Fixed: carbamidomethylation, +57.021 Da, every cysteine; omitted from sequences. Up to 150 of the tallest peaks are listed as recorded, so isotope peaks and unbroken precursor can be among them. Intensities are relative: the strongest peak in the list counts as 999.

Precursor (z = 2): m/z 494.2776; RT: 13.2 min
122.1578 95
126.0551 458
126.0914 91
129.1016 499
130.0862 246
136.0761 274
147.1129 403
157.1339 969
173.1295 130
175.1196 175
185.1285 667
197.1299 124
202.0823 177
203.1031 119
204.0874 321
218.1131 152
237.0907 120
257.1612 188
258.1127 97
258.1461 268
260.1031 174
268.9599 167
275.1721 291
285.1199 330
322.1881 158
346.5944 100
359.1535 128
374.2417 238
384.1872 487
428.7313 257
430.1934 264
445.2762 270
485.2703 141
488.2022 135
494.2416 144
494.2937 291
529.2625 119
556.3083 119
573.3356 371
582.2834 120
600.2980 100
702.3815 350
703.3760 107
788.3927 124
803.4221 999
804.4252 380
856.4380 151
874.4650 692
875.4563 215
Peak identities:
129.1016: y1-H2O
130.0862: y1-NH3
147.1129: y1
157.1339: a2
185.1285: b2
257.1612: y2-H2O
258.1461: y2-NH3
275.1721: y2
359.1535: int(TEQ)
374.2417: y3
428.7313: y8-H2O²⁺
430.1934: int(ATEQ)
445.2762: y4
485.2703: precursor-H2O²⁺
556.3083: y5-NH3
573.3356: y5
702.3815: y6
803.4221: y7
804.4252: y7 13C
874.4650: y8
Ranking:
1. IATEQAVQK (99%)
Mass error: +1.0 ppm; Explained intensity: 60%; Bond coverage: 8 of 8; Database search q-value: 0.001; From protein: Sucrase-isomaltase, intestinal (SI, P14410); Location: 568-576; Precursor neutral mass: 986.541 Da; Peptide ends: one end was not made by the enzyme; Residues whose order the peaks leave open: none

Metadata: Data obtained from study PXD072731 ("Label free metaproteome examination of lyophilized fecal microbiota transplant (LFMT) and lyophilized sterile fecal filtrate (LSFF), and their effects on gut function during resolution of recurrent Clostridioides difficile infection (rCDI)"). Origin (species): Homo sapiens. Cleaved with trypsin. The fragmentation method was HCD, and the measurements were made on Orbitrap Exploris 480.